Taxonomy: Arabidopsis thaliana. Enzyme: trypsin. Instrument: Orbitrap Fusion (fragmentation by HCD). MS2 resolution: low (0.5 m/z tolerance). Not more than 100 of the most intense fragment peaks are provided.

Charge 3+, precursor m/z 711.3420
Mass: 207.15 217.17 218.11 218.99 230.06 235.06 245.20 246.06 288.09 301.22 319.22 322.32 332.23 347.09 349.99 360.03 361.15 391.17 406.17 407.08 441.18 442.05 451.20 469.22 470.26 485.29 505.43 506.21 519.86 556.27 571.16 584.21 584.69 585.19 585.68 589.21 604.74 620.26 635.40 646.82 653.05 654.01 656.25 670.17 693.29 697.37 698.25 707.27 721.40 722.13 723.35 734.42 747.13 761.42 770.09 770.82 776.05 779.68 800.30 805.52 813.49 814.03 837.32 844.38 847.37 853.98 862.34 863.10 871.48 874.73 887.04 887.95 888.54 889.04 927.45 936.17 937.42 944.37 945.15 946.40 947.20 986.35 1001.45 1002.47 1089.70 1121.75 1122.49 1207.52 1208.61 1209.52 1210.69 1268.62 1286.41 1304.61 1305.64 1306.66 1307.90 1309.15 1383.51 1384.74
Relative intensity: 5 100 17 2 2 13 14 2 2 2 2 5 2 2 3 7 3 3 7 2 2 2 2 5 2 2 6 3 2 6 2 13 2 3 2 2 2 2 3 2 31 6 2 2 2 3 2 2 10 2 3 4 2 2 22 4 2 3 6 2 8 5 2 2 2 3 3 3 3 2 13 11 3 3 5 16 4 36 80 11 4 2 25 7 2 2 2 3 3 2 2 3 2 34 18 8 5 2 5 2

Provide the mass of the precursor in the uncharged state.
2131.004 Da. Working: subtract the proton mass 1.00728 from the m/z, then multiply by 3.

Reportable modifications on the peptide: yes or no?
No, there is none to report.

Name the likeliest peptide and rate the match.
MIDFSPHPPTFQNDVSTAK - firm, 99%

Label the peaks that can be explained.
217.17 [a2], 944.37 [y17++], 1304.61 [y12], 653.05 [y12++], 1001.45 [y18++], 770.09 [y14++], 1305.64 [y12 iso1], 218.11 [y2], 936.17 [y17-NH3++], 245.20 [b2], 887.04 [y16++], 721.40 [y13++], 813.49 [y15++], 360.03 [b3], 406.17 [y4], 800.30 [a7], 734.42 [y7], 1207.52 [y11], 1208.61 [y11 iso1], 862.34 [y8], 620.26 [y6], 407.08 [y4 iso1]

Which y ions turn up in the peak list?
y2, y4, y6, y7, y8, y11, y12, y13, y14, y15, y16, y17 and y18.